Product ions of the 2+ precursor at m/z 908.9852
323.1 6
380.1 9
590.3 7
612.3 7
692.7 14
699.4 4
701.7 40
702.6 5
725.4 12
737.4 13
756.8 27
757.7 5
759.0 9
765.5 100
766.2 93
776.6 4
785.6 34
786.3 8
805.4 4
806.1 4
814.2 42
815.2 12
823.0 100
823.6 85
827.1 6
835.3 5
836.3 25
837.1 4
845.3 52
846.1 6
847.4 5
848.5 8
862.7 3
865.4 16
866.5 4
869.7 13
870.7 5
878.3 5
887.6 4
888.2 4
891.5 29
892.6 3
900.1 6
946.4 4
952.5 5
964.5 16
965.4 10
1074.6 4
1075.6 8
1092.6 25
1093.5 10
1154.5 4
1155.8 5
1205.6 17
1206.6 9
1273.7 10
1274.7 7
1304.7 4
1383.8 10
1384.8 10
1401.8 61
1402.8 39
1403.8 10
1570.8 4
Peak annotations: 590.3 [y5], 737.4 [y6], 865.4 [y7], 964.5 [y8], 1092.6 [y9], 1205.6 [y10], 1304.7 [y11], 1401.8 [y12], 701.7 [y12++], 765.5 [y13++], 823.0 [y14++], 612.3 [b6], 725.4 [b7], 952.5 [b9], 1383.8 [b12], 785.6 [b14++], 847.4 [y7-H2O], 848.5 [y7-NH3], 1074.6 [y9-H2O], 1075.6 [y9-NH3], 835.3 [b8-H2O], 692.7 [b12++ or y12-H2O++], 900.1 [p-H2O++], 866.5 [y7 M+1], 965.4 [y8 M+1], 1093.5 [y9 M+1], 1206.6 [y10 M+1], 1402.8 [y12 M+1]
Match: GDDKPVIQVQFRGETK
Certainty: 99%
Modified residues: none; Elemental formula: C79H129N23O26; Calculated monoisotopic mass: 1815.9479 Da; Explained intensity: 53%; From protein: Heat shock 70 kDa protein 4 (P11145)

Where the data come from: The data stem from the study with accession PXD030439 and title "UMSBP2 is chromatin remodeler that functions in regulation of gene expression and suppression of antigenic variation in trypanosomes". The sample derives from Trypanosoma brucei. Conditions of this sample: material: cell lysate; treatment: affinity pull-down with TbUMSBP2 bait; extract: high-salt eluate, SDS-PAGE gel band, tryptic digest. The digest was prepared with trypsin. Recorded with CID fragmentation (instrument: LTQ Orbitrap). Fragments were measured at unit resolution, so match them within 0.5 m/z.